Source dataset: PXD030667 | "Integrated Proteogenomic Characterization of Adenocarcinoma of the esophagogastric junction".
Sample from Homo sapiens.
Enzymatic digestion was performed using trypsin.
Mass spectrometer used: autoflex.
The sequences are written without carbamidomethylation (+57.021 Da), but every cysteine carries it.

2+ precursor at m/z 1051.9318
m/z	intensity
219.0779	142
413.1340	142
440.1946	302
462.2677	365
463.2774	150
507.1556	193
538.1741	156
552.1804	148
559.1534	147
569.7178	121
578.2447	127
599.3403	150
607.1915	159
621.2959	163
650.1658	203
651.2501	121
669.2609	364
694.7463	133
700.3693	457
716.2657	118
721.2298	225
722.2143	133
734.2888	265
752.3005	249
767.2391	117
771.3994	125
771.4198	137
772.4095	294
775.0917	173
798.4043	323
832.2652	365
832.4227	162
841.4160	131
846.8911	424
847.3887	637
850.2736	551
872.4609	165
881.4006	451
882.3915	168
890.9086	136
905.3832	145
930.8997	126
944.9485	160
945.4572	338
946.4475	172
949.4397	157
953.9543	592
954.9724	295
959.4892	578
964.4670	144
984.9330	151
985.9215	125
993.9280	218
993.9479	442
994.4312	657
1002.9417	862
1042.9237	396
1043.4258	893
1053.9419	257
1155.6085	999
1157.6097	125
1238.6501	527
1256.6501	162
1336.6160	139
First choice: ENS(+79.97)PCVT(+79.97)PVSTATHSLSR, probability 99%
Mods: phosphorylation on S3 and phosphorylation on T7
Elemental formula: C79H133N25O36P2S
Theoretical neutral mass: 2101.8541 Da
Explained intensity: 49%
Source protein: Retinoblastoma-like protein 2 (RBL2, Q08999)
Protein positions: 411-428
Taxon: Homo sapiens
Precursor neutral mass: 2101.849 Da
Residues whose order the peaks leave open: E1-S3, P4-V6, P8-V9, T13-H14, S15-R18
Peak assignments: 1155.6085: y11, 1043.4258: precursor-NH3++, 1002.9417: precursor-H3PO4++, 847.3887: y15++ isotope, 959.4892: y9, 850.2736: b7-H3PO4, 1238.6501: y12-H3PO4, 700.3693: y6, 881.4006: y16-H3PO4++, 846.8911: y15++, 1042.9237: precursor-H2O++, 462.2677: y4, 669.2609: b6-H3PO4, 734.2888: internal PCVT(+79.97)PV, 650.1658: b5-H2O, 872.4609: y8, 538.1741: internal PCVT(+79.97), 1336.6160: y12, 771.4198: y7, 767.2391: b6